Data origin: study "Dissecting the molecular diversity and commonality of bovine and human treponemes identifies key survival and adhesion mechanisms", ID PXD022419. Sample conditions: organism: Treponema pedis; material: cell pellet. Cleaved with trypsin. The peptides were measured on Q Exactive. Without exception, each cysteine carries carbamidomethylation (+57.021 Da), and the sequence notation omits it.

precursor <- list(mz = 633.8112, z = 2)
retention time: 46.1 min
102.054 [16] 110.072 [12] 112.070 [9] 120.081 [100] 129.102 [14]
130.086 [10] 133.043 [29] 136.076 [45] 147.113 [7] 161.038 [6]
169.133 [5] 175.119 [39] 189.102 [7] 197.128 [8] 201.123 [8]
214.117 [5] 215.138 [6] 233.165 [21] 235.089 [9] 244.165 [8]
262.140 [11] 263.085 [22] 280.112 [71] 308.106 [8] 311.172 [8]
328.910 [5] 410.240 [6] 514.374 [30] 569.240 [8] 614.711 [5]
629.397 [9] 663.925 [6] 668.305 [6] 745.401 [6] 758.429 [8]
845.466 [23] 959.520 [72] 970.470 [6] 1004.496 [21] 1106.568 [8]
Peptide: CFNSEDILIR (confidence 0.99)
Modifications: only the fixed ones
Theoretical neutral mass: 1265.6074 Da
Precursor mass error: +0.3 ppm
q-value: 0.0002
Observed mass: 1265.608 Da
Order not fixed by the main ion series: none
Peak labels: immonium E (102.05), immonium F (120.08), a1 (133.04), y1 (175.12), a2 (280.11), b2 (308.11), y4 (514.37), y5 (629.40), y6 (758.43), y7 (845.47), y8 (959.52), y9 (1106.57)